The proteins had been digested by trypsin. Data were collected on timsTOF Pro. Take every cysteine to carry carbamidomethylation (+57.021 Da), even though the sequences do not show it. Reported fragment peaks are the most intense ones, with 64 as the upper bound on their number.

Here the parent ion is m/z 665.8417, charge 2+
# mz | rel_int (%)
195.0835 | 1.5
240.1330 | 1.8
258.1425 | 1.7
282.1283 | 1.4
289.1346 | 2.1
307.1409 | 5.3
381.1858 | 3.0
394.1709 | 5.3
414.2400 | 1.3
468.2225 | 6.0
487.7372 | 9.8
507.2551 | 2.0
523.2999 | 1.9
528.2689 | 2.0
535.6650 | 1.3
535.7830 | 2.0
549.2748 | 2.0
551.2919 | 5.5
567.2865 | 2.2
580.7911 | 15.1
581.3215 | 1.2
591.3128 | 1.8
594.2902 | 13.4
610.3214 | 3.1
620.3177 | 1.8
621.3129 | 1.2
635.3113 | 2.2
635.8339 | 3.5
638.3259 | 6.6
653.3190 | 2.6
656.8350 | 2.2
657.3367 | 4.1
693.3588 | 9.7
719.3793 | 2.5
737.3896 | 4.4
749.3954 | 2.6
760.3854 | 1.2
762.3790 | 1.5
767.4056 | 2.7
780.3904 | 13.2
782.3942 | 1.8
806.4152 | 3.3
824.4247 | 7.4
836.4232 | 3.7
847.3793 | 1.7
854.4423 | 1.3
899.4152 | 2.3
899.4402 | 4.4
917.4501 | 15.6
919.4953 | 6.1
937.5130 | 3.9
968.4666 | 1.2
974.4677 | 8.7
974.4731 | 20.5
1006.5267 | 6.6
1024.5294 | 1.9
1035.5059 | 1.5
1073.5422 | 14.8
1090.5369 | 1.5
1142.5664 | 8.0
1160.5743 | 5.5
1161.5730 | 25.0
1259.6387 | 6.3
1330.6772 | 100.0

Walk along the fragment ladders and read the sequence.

The precursor ion (m/z 665.8417, charge 2+) has a neutral mass of 1329.669 Da.

From a start of water plus a proton (19.018), the y ions read from the C-terminal end:
y2 307.1409: +288.1231 = a gap that could be C(+57.02) + K
y3 394.1709: +87.0300 = S
y4 507.2551: +113.0842 = L/I
y5 594.2902: +87.0351 = S
y6 693.3588: +99.0686 = V
y7 780.3904: +87.0316 = S
y8 917.4501: +137.0597 = H
y9 974.4731: +57.0230 = G
y10 1073.5422: +99.0691 = V
y11 1160.5743: +87.0321 = S
y12 1259.6387: +99.0644 = V
Subtract the last y ion from the whole peptide (MH+): 71.04 = A

Take a proton (1.007) as the start and read the b series from the N-terminus:
b 258.1425: +257.1352 = a gap that could be A + W, or E + K, or R + T
b 414.2400: +156.0975 = a gap that could be R, or G + V
b 551.2919: +137.0519 = H
b 638.3259: +87.0340 = S
b 737.3896: +99.0637 = V
b 824.4247: +87.0351 = S
b 937.5130: +113.0883 = L/I
b 1024.5294: +87.0164 = S
Last b ion to whole peptide (MH+, less water): 288.14 = a gap that could be C(+57.02) + K

These steps get as far as AVSVGHSVSLS[288.1231 Da], leaving the gaps open. I and L are not distinguished.

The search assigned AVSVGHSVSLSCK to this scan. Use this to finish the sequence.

The gap of 288.1231 is C(+57.02)K, calculated 288.126.
Whole peptide: calculated 1329.671 Da, measured 1329.669.

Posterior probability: 0.99
Identified fragments: 307.14 y2; 394.17 y3; 507.26 y4; 594.29 y5; 693.36 y6; 780.39 y7; 917.45 y8; 974.47 y9; 487.74 y9++; 1073.54 y10; 1160.57 y11; 580.79 y11++; 1259.64 y12; 258.14 b3; 414.24 b5; 551.29 b6; 638.33 b7; 737.39 b8; 824.42 b9; 937.51 b10; 1024.53 b11; 289.13 y2-H2O; 762.38 y7-H2O; 899.44 y8-H2O; 528.27 y10-H2O++; 1142.57 y11-H2O; 621.31 y12-H2O++; 240.13 b3-H2O; 620.32 b7-H2O; 719.38 b8-H2O; 806.42 b9-H2O; 919.50 b10-H2O; 1006.53 b11-H2O; 523.30 a6; 656.84 precursor-H2O++; 657.34 precursor-NH3++; 1330.68 precursor; 381.19 internal SVGH